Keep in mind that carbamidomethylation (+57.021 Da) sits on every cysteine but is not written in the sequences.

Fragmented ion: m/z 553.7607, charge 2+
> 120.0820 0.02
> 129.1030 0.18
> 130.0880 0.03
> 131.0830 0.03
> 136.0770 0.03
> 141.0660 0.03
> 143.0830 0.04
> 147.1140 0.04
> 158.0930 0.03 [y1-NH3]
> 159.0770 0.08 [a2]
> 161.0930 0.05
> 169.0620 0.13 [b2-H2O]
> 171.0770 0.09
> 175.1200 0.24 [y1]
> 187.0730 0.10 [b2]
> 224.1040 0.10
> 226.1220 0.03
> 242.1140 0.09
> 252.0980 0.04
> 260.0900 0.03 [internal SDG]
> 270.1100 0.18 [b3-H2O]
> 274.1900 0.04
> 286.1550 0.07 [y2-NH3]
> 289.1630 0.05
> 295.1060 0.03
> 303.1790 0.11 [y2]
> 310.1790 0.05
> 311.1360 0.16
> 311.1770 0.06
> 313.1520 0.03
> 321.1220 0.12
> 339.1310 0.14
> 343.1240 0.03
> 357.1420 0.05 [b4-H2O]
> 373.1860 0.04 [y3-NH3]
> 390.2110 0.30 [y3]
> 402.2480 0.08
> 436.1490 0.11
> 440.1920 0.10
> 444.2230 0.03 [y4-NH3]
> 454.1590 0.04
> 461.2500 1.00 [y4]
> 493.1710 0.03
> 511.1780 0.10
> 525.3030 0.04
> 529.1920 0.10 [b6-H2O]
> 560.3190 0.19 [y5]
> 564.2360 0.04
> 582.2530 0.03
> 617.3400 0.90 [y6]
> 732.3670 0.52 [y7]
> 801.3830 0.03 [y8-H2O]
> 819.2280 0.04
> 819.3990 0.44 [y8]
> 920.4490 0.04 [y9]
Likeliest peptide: EGTSDGVASQR [99%]
PTMs: none
Precursor mass error: +6.2 ppm
Matched intensity: 69%
Bonds covered: 9 of 10
Precursor neutral mass: 1105.507 Da

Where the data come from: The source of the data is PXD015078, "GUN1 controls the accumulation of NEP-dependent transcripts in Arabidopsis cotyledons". Sampled organism(s): Arabidopsis thaliana. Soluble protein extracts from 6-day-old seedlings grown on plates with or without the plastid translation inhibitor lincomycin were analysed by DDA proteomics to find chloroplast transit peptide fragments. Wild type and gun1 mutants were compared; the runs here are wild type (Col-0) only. Recorded for this sample: strain: Col-0; genotype: wild type; material: seedlings (cotyledons); treatment: lincomycin; time: 6 days after sowing; extract: soluble protein fraction. The digesting enzyme was trypsin. MS instrument: Q Exactive.